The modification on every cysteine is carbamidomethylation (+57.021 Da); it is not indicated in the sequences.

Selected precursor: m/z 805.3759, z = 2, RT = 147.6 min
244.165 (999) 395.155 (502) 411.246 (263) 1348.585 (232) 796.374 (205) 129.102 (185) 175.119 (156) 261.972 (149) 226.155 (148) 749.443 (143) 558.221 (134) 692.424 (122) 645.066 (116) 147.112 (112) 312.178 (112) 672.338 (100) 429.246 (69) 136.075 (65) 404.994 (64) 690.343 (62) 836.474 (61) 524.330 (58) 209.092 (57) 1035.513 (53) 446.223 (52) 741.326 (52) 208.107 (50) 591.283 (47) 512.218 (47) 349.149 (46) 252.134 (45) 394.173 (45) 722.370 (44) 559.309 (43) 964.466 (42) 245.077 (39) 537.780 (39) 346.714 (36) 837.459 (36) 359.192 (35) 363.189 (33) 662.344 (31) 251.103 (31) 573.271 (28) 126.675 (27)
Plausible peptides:
- QPADYANQYLSDPK (high)
Precursor error: -3.0 ppm
Bond coverage: 8 of 13
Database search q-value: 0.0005
Protein match: E1 ubiquitin-activating enzyme (TRIADDRAFT_25768, B3RWM5)
Location: 615-628
Peak assignments:
y2+ 244.165
b4-NH3+ 395.155
b12-H2O+ 1348.585
precursor-H2O++ 796.374
y1-H2O+ 129.102
y2-H2O+ 226.155
b5-NH3+ 558.221
y1+ 147.112
immonium Y 136.075
b2-NH3+ 209.092
y9+ 1035.513
y4+ 446.223
b2-H2O+ 208.107
YAN internal 349.149
b4-H2O+ 394.173
y6+ 722.370
y5+ 559.309
y8+ 964.466
y3+ 359.192

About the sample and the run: Species: Trichoplax sp. H2. Peptides were produced with trypsin as the protease. Peptides were fragmented with HCD and the spectra were recorded on Q Exactive.